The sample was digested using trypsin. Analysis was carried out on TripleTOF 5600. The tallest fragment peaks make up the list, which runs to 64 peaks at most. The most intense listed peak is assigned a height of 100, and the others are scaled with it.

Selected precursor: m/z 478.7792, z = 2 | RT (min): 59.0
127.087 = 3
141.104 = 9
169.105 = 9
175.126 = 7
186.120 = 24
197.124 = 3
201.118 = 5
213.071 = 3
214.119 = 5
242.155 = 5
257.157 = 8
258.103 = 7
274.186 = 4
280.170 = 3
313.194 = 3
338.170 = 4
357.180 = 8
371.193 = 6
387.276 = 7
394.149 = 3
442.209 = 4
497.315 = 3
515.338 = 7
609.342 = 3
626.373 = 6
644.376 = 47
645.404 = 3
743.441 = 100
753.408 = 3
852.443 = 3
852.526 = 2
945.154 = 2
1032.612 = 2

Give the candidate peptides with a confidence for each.
NVVEQLVR
Assignment confidence: 99%

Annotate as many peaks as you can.
a2 (186.120) | b2 (214.119) | y2-17 (257.157) | y2 (274.186) | int VEQ (357.180) | int EQL (371.193) | y3 (387.276) | y4 (515.338) | y5-18 (626.373) | y5 (644.376) | y6 (743.441)

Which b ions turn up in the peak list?
b2.

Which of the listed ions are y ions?
y2, y3, y4, y5 and y6.